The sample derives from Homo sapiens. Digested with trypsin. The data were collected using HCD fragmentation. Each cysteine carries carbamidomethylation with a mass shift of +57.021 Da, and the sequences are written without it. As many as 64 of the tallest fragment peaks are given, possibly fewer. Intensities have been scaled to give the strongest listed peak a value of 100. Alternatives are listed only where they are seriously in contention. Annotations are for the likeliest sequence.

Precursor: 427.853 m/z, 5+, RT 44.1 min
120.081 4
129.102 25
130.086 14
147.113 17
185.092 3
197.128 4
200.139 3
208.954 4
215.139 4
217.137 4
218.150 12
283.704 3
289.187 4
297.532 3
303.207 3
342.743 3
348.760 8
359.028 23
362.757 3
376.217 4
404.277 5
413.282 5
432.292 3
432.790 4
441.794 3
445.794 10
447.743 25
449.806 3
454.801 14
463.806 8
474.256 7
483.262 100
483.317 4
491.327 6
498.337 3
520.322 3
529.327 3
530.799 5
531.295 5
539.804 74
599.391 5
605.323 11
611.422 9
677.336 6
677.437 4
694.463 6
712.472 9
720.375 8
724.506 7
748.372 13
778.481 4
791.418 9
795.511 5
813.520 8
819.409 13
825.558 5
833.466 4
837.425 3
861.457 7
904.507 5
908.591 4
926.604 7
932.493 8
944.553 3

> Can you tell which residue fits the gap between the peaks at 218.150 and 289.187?
The gap is 71.037, which matches alanine (A), residue mass 71.037.

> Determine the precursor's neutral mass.
Take the m/z, subtract 1.00728, multiply what remains by 5, and you get 2134.229 Da.

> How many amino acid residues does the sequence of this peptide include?
Residue count: 20.

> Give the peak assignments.
y1 +K	147.113
y2 +A	218.150
y3 +A	289.187
y4 +S	376.217
y8^2	447.743
y9^2 +A	483.262
y10^2 +L	539.804
y11^2 +M	605.323
b5	498.337
b6 +I	611.422
b7 +L	724.506
b7^2	362.757
b8 +T	825.558
b8^2	413.282
b9 +T	926.604
b9^2	463.806
b10^2 +M	529.327
y1-18	129.102
y1-17	130.086
y2-18	200.139
y9-18^2	474.256
y10-18^2	530.799
y10-17^2	531.295
b8-18^2	404.277
b9-18	908.591
b9-18^2	454.801
b10-18^2	520.322
int LT-18	197.128
int LT	215.139
imm F	120.081

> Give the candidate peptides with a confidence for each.
KLKGAILTTMLATRNFSAAK
Match confidence: 99%

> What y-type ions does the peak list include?
y1, y2, y3, y4, y8, y9, y10 and y11.

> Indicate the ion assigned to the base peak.
The signal at m/z 483.262 corresponds to y9^2, namely the last 9 residues (ATRNFSAAK), charge 2+.